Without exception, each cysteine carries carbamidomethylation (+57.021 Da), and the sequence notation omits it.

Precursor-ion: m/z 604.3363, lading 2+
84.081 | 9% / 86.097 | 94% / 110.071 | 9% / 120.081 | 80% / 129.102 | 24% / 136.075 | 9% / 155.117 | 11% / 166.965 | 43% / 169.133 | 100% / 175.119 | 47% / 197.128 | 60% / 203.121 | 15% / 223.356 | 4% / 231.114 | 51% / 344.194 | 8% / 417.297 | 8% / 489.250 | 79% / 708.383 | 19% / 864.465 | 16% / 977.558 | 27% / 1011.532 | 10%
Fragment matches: [(175.12, "y1 +R"), (708.38, "y5"), (864.47, "y7 +GV"), (977.56, "y8 +L"), (231.11, "b2 +VM"), (344.19, "b3 +L"), (203.12, "a2"), (86.10, "imm L/I"), (120.08, "imm F")]
Candidate sequences: {"VMLGVWSFLR": "good"}
Formula: C58H90N14O12S; Monoisotopic mass: 1206.6583 Da; Precursor error: -0.2 ppm; Matched intensity: 49%; Cleavages seen: 4 of 9; Protein's organism: Pseudomonas putida; Neutral mass: 1206.658 Da; Residues the ladder does not order: V1-M2, G4-V5, W6-L9

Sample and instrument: Sample: Pseudomonas putida KT2440. Experimental condition: strain: PaW85 (KT2440 isogenic); material: whole cells; genotype: rluA deletion; medium: M9 glucose + casamino acids; time: mid-log phase. The sample was digested using trypsin. The data come from LTQ Orbitrap XL.